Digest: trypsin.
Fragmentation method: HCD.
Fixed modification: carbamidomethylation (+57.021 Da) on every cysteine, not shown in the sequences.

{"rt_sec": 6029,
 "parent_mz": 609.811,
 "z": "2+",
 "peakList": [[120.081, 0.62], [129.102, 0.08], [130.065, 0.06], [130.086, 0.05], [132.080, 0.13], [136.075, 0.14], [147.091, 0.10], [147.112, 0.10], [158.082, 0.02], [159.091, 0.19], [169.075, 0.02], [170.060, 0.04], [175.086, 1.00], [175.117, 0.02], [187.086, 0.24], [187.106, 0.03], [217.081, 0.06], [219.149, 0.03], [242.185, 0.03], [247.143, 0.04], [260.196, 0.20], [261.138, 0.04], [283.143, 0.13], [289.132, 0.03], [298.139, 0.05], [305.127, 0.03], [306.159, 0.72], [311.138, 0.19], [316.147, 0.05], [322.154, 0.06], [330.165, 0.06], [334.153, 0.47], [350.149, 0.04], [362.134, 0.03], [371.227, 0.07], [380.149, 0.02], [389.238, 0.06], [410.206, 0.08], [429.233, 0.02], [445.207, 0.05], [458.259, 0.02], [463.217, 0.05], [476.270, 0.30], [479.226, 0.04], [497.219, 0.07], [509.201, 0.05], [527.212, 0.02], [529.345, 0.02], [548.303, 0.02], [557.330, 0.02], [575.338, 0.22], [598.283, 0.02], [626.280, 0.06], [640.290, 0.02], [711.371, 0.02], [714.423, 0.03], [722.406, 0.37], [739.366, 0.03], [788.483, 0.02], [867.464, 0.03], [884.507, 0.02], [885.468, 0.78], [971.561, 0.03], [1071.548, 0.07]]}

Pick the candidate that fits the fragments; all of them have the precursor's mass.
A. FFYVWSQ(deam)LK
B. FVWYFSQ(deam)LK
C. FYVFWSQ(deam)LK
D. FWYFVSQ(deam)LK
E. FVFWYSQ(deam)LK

D fits best.

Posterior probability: 99%
Peak identities: y7 = 885.468, a2 = 306.159, Imm-F = 120.081, b2 = 334.153, y6 = 722.406, y4 = 476.270, y5 = 575.338, y2 = 260.196, internal YF = 311.138, Imm-W = 159.091, Imm-Y = 136.075, internal YF-CO = 283.143, y1 = 147.112, y1-H2O = 129.102, internal YFV = 410.206, y8 = 1071.548, b3 = 497.219, y3-H2O = 371.227, internal WY-CO = 322.154, internal SQ(deam)L = 330.165, y3 = 389.238, internal SQ(deam) = 217.081, b4-H2O = 626.280, internal FVSQ(deam) = 463.217, b2-H2O = 316.147, y1-NH3 = 130.086, internal FV = 247.143, internal WY = 350.149, internal VS = 187.106, internal FV-CO = 219.149, y2-H2O = 242.185, y7-H2O = 867.464, y4-H2O = 458.259, internal VSQ(deam)L = 429.233, y5-H2O = 557.330